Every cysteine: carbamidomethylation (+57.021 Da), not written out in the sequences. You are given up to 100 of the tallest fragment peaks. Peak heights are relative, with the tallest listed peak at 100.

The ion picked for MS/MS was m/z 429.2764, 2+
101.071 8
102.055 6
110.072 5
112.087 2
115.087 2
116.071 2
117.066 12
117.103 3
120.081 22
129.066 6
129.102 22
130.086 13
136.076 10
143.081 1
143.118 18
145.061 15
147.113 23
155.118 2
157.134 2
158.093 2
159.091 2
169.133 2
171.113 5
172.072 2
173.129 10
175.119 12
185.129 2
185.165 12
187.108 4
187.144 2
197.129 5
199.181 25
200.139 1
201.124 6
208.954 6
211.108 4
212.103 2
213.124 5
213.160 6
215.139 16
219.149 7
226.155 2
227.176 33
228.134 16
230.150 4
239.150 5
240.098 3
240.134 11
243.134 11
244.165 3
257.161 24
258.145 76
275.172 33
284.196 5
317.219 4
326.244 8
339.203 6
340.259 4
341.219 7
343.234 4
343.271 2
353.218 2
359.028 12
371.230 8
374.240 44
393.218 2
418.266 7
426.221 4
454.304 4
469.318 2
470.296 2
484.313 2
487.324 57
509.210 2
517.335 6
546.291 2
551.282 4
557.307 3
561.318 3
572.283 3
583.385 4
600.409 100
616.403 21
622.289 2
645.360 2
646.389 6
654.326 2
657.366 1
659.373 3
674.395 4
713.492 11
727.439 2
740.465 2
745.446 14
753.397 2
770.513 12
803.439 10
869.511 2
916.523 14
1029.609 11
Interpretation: SGILLVQK 99%
PTMs: none
Mass error: +0.1 ppm
Intensity explained: 66%
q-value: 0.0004
Protein's organism: Trypanosoma brucei
Measured neutral mass: 856.538 Da
Order taken from the database: none
Fragment ions: 101.071 is Q immonium; 117.066 is a(2); 129.102 is y(1)-H2O; 130.086 is y(1)-NH3; 143.118 is int GI-CO; 145.061 is b(2); 147.113 is y(1); 171.113 is int GI; 185.165 is int LV-CO; 199.181 is int IL-CO; 200.139 is int VQ-CO; 213.160 is int LV; 227.176 is int IL; 228.134 is int VQ; 230.150 is a(3); 240.134 is b(3)-H2O; 244.165 is y(4)²⁺; 257.161 is y(2)-H2O; 258.145 is b(3); 275.172 is y(2); 284.196 is int GIL; 326.244 is int LLV; 340.259 is int ILL; 341.219 is int LVQ; 343.234 is a(4); 353.218 is b(4)-H2O; 371.230 is b(4); 374.240 is y(3); 454.304 is int LLVQ; 470.296 is y(4)-NH3; 484.313 is b(5); 487.324 is y(4); 583.385 is b(6); 600.409 is y(5); 713.492 is y(6); 770.513 is y(7)

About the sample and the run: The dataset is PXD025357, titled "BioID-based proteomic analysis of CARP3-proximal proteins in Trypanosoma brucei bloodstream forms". The sample is from Trypanosoma brucei. Sample details: material: cells; time: bloodstream form. The digest was prepared with trypsin. Instrument of acquisition: Q Exactive. Fragment m/z values are singly charged equivalents where a charge could be assigned, and as recorded otherwise.